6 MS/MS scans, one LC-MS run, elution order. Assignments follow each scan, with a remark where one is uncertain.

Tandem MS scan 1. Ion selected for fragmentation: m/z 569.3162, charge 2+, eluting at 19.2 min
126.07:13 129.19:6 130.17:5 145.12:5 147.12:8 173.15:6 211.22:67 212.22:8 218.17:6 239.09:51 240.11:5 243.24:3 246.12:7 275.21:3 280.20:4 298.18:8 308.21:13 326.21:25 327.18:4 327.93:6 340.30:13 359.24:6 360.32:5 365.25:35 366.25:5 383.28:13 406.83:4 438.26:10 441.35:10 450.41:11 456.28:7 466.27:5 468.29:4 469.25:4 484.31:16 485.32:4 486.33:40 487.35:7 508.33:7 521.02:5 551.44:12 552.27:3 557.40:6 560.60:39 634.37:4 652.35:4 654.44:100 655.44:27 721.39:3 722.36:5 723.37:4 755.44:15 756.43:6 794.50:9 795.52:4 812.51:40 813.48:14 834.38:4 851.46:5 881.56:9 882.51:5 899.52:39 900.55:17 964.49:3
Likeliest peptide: [Formyl]-PLSGTPAPNKK
Estimated confidence: 85%
Cleavages seen: 9 of 10 | Observed mass: 1136.618 Da
Peaks accounted for:
654.44 y6
211.22 a2
239.09 b2
486.33 y4
812.51 y8
899.52 y9
560.60 prec-H2O++
365.25 b4-H2O
655.44 y6 13C
326.21 b3
900.55 y9 13C
484.31 b5
755.44 y7
813.48 y8 13C
308.21 b3-H2O
126.07 b1
383.28 b4
450.41 y9++
441.35 y9-H2O++
794.50 y8-H2O
881.56 y9-H2O
147.12 y1
298.18 a3
456.28 a5
487.35 y4 13C
557.40 y5
756.43 y7 13C
129.19 y1-H2O
366.25 b4-H2O 13C
466.27 b5-H2O
469.25 y4-NH3
468.29 y4-H2O
485.32 b5 13C
634.37 b7-H2O
406.83 y8++
652.35 b7
275.21 y2
721.39 a8

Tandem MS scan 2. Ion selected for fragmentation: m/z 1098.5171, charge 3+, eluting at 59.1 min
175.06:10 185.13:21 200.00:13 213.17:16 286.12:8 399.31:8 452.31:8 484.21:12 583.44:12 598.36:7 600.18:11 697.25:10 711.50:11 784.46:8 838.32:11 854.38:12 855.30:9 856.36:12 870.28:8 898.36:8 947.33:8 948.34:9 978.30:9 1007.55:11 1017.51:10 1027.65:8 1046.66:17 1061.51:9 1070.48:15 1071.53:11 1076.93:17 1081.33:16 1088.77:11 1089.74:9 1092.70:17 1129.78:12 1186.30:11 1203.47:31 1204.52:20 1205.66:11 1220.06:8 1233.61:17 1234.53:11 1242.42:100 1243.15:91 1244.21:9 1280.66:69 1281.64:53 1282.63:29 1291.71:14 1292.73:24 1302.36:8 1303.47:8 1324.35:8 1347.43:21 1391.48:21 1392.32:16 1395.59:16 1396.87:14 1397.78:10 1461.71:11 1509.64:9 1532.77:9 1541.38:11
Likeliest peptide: LVEGLAQVPQGHC[Carbamidomethyl]EEHLDPLSIYC[Carbamidomethyl]EQDR at M+1
Estimated confidence: 55%
Next best: LVEGLAQVPQ[Deamidated]GHC[Carbamidomethyl]EEHLDPLSIYC[Carbamidomethyl]EQDR (confidence 15%)
Observed mass: 3292.529 Da (M+1 peak)
Peaks accounted for under the best match:
1242.42 y20++
1280.66 y10
1281.64 y10 13C
1203.47 b22-H2O++ or b22-NH3++
185.13 a2
1391.48 y23++
1046.66 b19-H2O++
1092.70 b11
1395.59 y11
213.17 b2
1070.48 y8
1291.71 y21++
1129.78 y18++
583.44 b6
711.50 b7
1071.53 y8 13C
175.06 y1
1017.51 b10-H2O
399.31 b4
1027.65 y26+++
870.28 y6

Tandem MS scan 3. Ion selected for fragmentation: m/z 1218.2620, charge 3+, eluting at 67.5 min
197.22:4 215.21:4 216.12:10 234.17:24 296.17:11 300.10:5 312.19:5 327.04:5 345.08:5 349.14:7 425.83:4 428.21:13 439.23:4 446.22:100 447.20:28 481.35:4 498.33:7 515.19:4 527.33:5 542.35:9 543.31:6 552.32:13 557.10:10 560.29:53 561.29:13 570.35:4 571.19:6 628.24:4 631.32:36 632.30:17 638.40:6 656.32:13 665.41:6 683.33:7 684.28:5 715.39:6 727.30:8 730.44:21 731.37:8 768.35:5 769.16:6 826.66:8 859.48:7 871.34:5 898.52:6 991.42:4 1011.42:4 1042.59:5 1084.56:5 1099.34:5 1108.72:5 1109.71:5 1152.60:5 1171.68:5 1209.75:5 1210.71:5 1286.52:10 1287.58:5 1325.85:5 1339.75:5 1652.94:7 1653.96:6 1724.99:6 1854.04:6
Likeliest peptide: LTVAGGAISKPLTDQTVAESQEAVFEC[Trioxidation]EVANPDSK
Estimated confidence: 85%
Cleavages seen: 17 of 34 | Observed mass: 3651.764 Da
Peaks accounted for:
446.22 y4
560.29 y5
631.32 y6
447.20 y4 13C
234.17 y2
730.44 y7
632.30 y6 13C
428.21 y4-H2O
552.32 b7-H2O
561.29 y5 13C
296.17 b3-H2O
1286.52 y11
216.12 y2-H2O
542.35 a7 or y5-H2O
826.66 b17++
731.37 y7 13C
349.14 y3
1652.94 b17
859.48 y8
683.33 b8
498.33 b11++
898.52 b10
665.41 b8-H2O
1653.96 b17 13C
1287.58 y11 13C
1108.72 b12
1099.34 b22++
1209.75 b13
197.22 b2-H2O
215.21 b2
481.35 b6-H2O
570.35 b7

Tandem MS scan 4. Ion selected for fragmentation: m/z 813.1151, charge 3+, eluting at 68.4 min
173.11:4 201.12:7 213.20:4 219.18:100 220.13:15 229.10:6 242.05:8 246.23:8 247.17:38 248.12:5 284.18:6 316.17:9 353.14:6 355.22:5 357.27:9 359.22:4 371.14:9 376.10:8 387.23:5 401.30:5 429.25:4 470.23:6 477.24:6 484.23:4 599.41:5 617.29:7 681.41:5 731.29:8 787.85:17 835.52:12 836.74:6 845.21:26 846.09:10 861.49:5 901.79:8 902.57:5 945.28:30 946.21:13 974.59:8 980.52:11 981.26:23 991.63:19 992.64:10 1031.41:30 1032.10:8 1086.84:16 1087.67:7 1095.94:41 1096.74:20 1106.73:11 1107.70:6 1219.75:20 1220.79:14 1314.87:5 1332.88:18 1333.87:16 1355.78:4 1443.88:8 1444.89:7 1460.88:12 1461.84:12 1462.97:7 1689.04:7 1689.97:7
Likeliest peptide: FVETASIDIQ[Deamidated]IIDRPGPPQIVK
Estimated confidence: 85%
Cleavages seen: 13 of 21 | Observed mass: 2436.323 Da
Peaks accounted for:
219.18 a2
1095.94 y20++
247.17 b2
945.28 y17++
981.26 y18++
1219.75 y11
991.63 y9
1332.88 y12
787.85 y14++
1333.87 y12 13C
1220.79 y11 13C
835.52 y8
1106.73 y10
992.64 y9 13C
974.59 y9-NH3
376.10 b3
246.23 y2
1443.88 y13-H2O
617.29 b6-H2O
1444.89 y13-H2O 13C
470.23 y4-NH3
1107.70 y10 13C
477.24 b4
681.41 y6
359.22 y3

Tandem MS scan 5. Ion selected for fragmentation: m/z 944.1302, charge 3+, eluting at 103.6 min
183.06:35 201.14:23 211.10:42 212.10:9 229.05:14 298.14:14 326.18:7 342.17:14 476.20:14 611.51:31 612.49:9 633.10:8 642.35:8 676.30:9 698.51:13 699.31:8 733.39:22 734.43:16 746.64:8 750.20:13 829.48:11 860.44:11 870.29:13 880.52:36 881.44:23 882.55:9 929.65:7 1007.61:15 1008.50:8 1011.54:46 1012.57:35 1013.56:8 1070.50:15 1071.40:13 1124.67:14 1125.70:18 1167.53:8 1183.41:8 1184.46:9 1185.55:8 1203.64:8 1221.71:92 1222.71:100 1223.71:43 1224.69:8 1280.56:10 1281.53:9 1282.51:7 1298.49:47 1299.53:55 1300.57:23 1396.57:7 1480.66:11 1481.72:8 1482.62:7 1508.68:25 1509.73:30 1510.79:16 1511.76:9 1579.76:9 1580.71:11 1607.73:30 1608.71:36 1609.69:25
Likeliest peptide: DISILQCHGDCDPLVPLMFGSLTVEK
Estimated confidence: 90%
Cleavages seen: 9 of 25 | Observed mass: 2829.369 Da
Peaks accounted for:
1221.71 y11
1011.54 y9
211.10 b2-H2O
880.52 y8
1012.57 y9 13C
611.51 y11++
881.44 y8 13C
201.14 a2
733.39 y7
476.20 y4
298.14 b3-H2O
1124.67 y10
229.05 b2
676.30 y6
1185.55 b11
1167.53 b11-H2O
1203.64 y11-H2O

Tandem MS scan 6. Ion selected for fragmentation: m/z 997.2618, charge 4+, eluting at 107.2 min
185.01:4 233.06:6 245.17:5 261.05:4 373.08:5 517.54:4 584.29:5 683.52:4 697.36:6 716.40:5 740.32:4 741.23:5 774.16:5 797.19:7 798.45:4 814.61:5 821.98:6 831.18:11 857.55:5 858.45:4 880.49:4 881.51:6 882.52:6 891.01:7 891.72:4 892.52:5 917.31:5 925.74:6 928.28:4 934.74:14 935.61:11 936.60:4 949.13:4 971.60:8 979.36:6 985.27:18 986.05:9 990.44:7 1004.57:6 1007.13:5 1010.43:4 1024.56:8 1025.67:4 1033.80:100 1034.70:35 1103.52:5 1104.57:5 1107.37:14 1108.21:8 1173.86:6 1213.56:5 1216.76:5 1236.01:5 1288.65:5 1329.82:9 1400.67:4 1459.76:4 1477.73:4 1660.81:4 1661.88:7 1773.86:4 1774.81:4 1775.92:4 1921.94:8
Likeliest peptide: LFDQFFGE[Dehydrated]HLLESDLFPTSTSLSPFYLRPPSFLR
Estimated confidence: 35%
Next best: LFD[Dehydrated]QFFGEHLLESDLFPTSTSLSPFYLRPPSFLR (confidence 30%); LFDQFFGEHLLESD[Dehydrated]LFPTSTSLSPFYLRPPSFLR (confidence 15%); LFDQFFGEHLLES[Dehydrated]DLFPTSTSLSPFYLRPPSFLR (confidence 5%)
These differ only in where the modification sits.
Observed mass: 3985.018 Da
Peaks accounted for under the best match:
1033.80 y18++
985.27 y17++
1107.37 y19++
934.74 y16++
831.18 b14++
1329.82 b11
1024.56 y18-H2O++
797.19 y13++
716.40 y6
1216.76 b10
1103.52 b9
1773.86 b15
1660.81 b14
1774.81 b15 13C
798.45 b6

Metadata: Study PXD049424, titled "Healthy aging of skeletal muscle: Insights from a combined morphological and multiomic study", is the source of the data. The material is from Homo sapiens. Recorded for this sample: material: skeletal muscle biopsy; clinical group: healthy (no neuromuscular disorder); extract: whole tissue protein lysate, tryptic digest. Digestion was done with trypsin. Fragmentation by HCD; spectra measured on Orbitrap Fusion Lumos. Fragment tolerance: 0.5 m/z.